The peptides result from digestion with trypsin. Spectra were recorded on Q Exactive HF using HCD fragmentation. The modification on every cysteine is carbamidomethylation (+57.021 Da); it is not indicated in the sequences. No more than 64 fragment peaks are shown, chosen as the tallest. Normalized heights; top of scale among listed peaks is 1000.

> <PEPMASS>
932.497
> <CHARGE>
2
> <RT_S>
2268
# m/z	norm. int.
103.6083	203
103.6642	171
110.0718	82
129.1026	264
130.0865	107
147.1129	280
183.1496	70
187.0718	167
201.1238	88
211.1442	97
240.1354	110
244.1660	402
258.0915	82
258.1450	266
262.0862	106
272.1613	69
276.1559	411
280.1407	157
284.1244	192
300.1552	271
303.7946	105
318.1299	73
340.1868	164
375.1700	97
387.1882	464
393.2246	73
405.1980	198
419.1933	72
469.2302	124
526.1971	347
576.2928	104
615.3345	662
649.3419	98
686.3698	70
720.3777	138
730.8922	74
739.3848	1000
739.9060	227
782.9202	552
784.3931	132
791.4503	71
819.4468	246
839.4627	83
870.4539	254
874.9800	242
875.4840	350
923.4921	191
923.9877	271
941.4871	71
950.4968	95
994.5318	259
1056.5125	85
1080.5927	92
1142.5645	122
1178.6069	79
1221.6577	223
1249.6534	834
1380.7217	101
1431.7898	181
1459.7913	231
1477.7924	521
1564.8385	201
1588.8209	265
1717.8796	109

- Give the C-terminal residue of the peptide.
  Lysine (K).

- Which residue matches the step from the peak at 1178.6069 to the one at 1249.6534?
  They sit 71.0465 apart, and that matches alanine (A) (residue mass 71.0371).

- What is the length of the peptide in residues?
  It contains 18 residues.

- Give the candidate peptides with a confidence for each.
  DAISPGSRPLPSAPIEEK - 99%

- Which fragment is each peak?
  1249.6534 -> b13; 615.3345 -> y5; 782.9202 -> y15++; 1477.7924 -> y14; 387.1882 -> b4; 276.1559 -> y2; 875.4840 -> y17++ 13C; 147.1129 -> y1; 923.9877 -> precursor-NH3++; 300.1552 -> b3; 258.1450 -> y2-H2O; 1588.8209 -> b16; 129.1026 -> y1-H2O; 994.5318 -> b10; 870.4539 -> y8; 874.9800 -> y17++; 1459.7913 -> b15; 1221.6577 -> a13; 1564.8385 -> y15; 405.1980 -> y3; 923.4921 -> precursor-H2O++; 1431.7898 -> a15; 187.0718 -> b2; 340.1868 -> internal PIE; 784.3931 -> b8; 469.2302 -> internal PIEE; 1717.8796 -> b17; 130.0865 -> y1-NH3; 211.1442 -> internal PL; 1080.5927 -> y10; 201.1238 -> internal IS; 839.4627 -> y16++; 1178.6069 -> b12; 730.8922 -> y14-NH3++; 183.1496 -> internal PL-CO; 686.3698 -> y6; 272.1613 -> a3

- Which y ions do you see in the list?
  y1, y2, y3, y5, y6, y8, y10, y14, y15, y16 and y17.

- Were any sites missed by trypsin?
  Zero missed sites.

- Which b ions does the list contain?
  b2, b3, b4, b8, b10, b12, b13, b15, b16 and b17.